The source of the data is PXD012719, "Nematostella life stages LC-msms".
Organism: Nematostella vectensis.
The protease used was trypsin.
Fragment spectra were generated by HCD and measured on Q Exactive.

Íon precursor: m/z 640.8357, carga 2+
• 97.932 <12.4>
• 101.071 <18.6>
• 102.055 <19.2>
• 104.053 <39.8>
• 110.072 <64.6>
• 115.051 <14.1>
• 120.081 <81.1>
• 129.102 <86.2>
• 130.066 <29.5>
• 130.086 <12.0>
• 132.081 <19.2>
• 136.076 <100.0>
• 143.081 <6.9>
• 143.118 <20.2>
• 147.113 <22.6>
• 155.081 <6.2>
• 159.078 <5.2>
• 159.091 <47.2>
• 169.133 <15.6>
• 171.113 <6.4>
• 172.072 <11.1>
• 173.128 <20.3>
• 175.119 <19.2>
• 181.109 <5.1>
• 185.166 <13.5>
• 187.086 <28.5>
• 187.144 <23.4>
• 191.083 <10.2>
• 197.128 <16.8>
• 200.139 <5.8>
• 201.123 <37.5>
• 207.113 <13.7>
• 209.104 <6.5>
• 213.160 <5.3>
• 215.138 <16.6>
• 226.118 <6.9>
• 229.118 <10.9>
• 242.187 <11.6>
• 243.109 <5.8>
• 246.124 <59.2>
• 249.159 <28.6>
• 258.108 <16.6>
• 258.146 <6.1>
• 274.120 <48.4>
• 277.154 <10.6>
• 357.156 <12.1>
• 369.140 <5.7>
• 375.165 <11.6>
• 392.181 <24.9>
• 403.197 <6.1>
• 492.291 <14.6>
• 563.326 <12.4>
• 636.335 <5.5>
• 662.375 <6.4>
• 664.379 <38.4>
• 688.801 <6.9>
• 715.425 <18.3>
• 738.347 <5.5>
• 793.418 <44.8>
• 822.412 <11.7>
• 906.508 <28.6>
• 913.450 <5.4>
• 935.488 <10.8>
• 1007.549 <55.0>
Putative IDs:
  SWTLETAFVAR, very high
Mods: none
Elemental formula: C59H89N15O17
Monoisotopic mass: 1279.6561 Da
Mass error: +0.6 ppm
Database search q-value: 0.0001
Organism: Nematostella vectensis
Order not shown by the fragments: S1-W2, F8-A10
Interpreted peaks: 102.055 is immonium E | 120.081 is immonium F | 159.091 is immonium W | 175.119 is y1 | 246.124 is a2 | 274.120 is b2 | 357.156 is b3-H2O | 375.165 is b3 | 492.291 is y4 | 563.326 is y5 | 664.379 is y6 | 793.418 is y7 | 906.508 is y8 | 1007.549 is y9